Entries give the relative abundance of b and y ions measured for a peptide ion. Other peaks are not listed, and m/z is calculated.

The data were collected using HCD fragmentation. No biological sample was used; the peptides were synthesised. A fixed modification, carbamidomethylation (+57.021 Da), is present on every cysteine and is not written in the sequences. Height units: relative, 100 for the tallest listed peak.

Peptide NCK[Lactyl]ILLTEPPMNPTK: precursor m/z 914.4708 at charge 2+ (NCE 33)
147.113 (3) y1
248.160 (2) y2
345.213 (13) y3
459.256 (7) y4
588.281 (1) b4
590.297 (2) y5
687.349 (10) y6
784.402 (100) y7
913.445 (10) y8
1014.492 (21) y9
1127.577 (17) y10
1240.661 (19) y11
1353.745 (8) y12
1553.861 (2) y13

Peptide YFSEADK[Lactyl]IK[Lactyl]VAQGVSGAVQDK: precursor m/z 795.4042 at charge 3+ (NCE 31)
147.113 (30) y1
262.140 (54) y2
311.139 (48) b2
390.198 (47) y3
457.201 (13) b7++
489.267 (17) y4
530.275 (22) y11++
560.304 (29) y5
579.809 (9) y12++
598.251 (5) b5
613.801 (22) b9++
617.325 (39) y6
663.335 (5) b10++
704.357 (100) y7
713.278 (6) b6
791.393 (14) b13++
803.426 (31) y8
860.447 (97) y9
988.506 (18) y10
1026.478 (51) b8
1037.537 (9) y19++
1059.543 (50) y11
1158.611 (36) y12
1226.594 (6) b9
1358.727 (7) y13
1396.699 (1) b11
1471.812 (5) y14
1581.780 (4) b13

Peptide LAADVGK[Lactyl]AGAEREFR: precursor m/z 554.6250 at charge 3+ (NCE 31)
175.119 (7) y1
185.128 (46) b2
226.119 (1) y3++
256.166 (4) b3
322.187 (15) y2
371.193 (7) b4
432.720 (2) y7++
451.230 (1) y3
468.238 (7) y8++
470.261 (2) b5
528.272 (1) b11++
568.296 (6) y9++
596.807 (45) y10++
607.331 (2) y4
646.341 (49) y11++
703.855 (39) y12++
739.373 (100) y13++
774.892 (46) y14++
864.432 (1) y7
935.469 (1) y8
1135.585 (1) y9

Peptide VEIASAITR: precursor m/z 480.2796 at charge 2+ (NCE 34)
175.119 (100) y1
229.118 (92) b2
276.167 (7) y2
342.202 (9) b3
389.251 (9) y3
460.288 (9) y4
547.320 (36) y5
618.357 (53) y6
731.441 (28) y7
860.484 (5) y8

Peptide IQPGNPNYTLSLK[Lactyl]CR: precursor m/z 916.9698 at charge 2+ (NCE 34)
175.119 (79) y1
242.150 (100) b2
747.872 (18) y12++
1494.737 (39) y12

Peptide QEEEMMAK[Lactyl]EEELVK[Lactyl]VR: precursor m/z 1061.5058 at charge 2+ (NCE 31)
175.119 (84) y1
258.108 (51) b2
274.187 (17) y2
474.303 (94) y3
516.194 (22) b4
573.372 (31) y4
647.234 (20) b5
654.260 (3) b10++
686.456 (13) y5
778.275 (7) b6
815.499 (12) y6
849.312 (14) b7
944.541 (33) y7
974.450 (3) b15++
997.477 (30) y15++
1049.428 (5) b8
1073.584 (100) y8
1273.700 (54) y9
1344.737 (74) y10
1436.556 (3) b11
1475.777 (35) y11
1606.818 (27) y12
1735.860 (5) y13
1864.903 (2) y14

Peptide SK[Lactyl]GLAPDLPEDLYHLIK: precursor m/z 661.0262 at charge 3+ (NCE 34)
147.113 (28) y1
260.197 (12) y2
288.155 (30) b2
345.177 (61) b3
373.281 (9) y3
458.261 (15) b4
510.340 (17) y4
529.298 (29) b5
564.308 (30) y9++
620.850 (4) y10++
673.403 (12) y5
726.890 (11) y12++
741.378 (11) b7
762.409 (5) y13++
786.487 (13) y6
854.462 (5) b8
901.514 (20) y7
947.520 (3) y16++
1030.557 (21) y8
1127.609 (100) y9
1240.694 (8) y10
1355.721 (8) y11
1452.773 (8) y12